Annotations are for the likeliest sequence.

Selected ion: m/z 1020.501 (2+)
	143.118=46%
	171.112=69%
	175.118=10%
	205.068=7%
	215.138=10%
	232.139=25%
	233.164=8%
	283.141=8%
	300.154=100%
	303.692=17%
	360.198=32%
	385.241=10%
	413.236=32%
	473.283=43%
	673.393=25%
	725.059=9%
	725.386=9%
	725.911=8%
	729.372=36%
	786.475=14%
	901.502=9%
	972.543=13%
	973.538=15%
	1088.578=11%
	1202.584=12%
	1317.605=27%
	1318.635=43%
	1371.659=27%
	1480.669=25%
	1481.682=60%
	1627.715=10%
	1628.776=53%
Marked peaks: {"y1": 175.118, "y2": 232.139, "y3": 360.198, "y4": 473.283, "y6": 673.393, "y7": 786.475, "y8": 901.502, "y9": 972.543, "y11": 1202.584, "y12": 1317.605, "y13": 1480.669, "b2": 171.112, "b3": 300.154, "b4": 413.236, "a2": 143.118, "a4": 385.241, "y9 13C": 973.538}
Candidates:
- AVEIFYDDDADLSIIQGR | 0.99
Mods: none; Formula: C90H138N22O32; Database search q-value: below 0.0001; Species: Amycolatopsis mediterranei; Measured neutral mass: 2038.987 Da; Order not shown by the fragments: A1-V2, S13-I14

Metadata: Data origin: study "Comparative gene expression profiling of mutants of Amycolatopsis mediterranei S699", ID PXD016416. Sample source (organism): Amycolatopsis mediterranei S699. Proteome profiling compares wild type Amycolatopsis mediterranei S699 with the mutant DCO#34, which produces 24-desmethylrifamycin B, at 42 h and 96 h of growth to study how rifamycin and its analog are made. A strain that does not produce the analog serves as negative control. Sample conditions: material: cells. The proteins had been digested by trypsin. Data were collected on Q Exactive.